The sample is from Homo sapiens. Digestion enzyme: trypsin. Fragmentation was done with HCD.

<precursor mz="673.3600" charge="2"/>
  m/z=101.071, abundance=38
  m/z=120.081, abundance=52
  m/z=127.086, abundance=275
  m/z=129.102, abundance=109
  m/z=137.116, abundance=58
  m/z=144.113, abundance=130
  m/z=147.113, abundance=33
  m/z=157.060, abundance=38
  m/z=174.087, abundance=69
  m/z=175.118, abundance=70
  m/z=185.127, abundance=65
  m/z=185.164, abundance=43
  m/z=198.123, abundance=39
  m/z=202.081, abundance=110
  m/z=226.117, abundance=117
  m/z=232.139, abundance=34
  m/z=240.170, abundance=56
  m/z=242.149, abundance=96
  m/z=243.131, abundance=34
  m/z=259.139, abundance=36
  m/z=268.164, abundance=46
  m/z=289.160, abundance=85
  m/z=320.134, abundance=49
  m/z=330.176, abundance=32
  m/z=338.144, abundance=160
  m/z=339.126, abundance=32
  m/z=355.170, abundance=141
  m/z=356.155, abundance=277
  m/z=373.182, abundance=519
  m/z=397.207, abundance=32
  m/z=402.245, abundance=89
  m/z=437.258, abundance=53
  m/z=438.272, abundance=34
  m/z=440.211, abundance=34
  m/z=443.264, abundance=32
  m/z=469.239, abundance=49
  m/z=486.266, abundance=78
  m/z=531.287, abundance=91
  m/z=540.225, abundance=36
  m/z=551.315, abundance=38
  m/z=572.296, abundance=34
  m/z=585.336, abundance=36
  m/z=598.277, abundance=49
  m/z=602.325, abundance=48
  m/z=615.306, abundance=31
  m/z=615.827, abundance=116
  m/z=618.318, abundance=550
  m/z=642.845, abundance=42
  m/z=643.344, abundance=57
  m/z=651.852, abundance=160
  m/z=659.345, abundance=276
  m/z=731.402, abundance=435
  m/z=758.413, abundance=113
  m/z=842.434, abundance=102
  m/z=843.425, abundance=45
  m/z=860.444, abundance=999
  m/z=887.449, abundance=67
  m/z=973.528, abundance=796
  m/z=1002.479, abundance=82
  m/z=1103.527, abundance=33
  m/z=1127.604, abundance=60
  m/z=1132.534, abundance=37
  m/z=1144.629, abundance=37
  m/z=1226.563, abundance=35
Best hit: (+43.01)-NSKIEISELNR (low); NSK(+43.01)IEISELNR (low)
Matched peaks, assuming the first:
175.118  y1
243.131  int IE
289.160  y2
355.170  b3-H2O
356.155  b3-NH3
373.182  b3
402.245  y3
469.239  b4-NH3
486.266  b4
531.287  y4
551.315  y9^2
598.277  b5-NH3
615.306  b5
618.318  y5
731.402  y6
842.434  y7-H2O
843.425  y7-NH3
860.444  y7
973.528  y8